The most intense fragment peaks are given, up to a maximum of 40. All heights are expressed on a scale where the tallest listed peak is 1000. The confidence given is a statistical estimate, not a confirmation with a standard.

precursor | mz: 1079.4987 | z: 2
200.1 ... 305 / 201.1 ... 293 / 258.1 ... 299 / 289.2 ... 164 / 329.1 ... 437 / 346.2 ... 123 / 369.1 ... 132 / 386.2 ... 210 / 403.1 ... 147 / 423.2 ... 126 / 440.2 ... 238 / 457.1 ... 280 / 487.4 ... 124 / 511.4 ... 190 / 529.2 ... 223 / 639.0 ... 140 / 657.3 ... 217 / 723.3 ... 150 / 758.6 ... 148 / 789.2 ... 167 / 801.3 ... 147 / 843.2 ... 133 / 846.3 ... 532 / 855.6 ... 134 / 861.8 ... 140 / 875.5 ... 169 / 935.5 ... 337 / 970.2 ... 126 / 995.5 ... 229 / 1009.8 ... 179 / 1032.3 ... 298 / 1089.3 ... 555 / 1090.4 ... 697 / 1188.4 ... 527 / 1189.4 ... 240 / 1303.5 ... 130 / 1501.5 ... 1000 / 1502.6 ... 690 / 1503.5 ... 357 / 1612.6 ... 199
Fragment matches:
- y3, 403.1
- y6, 789.2
- y7, 846.3
- y9, 1032.3
- y10, 1089.3
- y11, 1188.4
- y12, 1303.5
- y14, 1501.5
- b5, 529.2
- b6, 657.3
- b8, 855.6
- b9, 970.2
- y3-NH3, 386.2
- y15-NH3, 1612.6
- b6-H2O, 639.0
- y11 isotope, 1189.4
- y14 isotope, 1502.6
Likeliest peptide: TVAQEQPTDVGGEGEQEQQK
Match confidence: 99%
Modified residues: none
Matched intensity: 51%
Cleavages seen: 9 of 19
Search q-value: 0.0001
Source protein: Ubiquinone biosynthesis O-methyltransferase, mitochondrial (coq3.L, A0A974CX90)
Location: 318-337
Protein's organism: Xenopus laevis
Residues the ladder does not order: T1-E5, P7-T8, G12-E13, E15-E17, Q18-K20

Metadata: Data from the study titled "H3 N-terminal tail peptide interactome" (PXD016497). The biological source of the sample is Xenopus laevis. Sample conditions: material: egg extract; extract: biotinylated H3.3 N-terminal tail peptide pull-down, streptavidin beads. Digestion of the proteins employed trypsin. Note that the data were acquired on Orbitrap Fusion with HCD fragmentation. The fragment scans are low resolution (about ±0.5 m/z).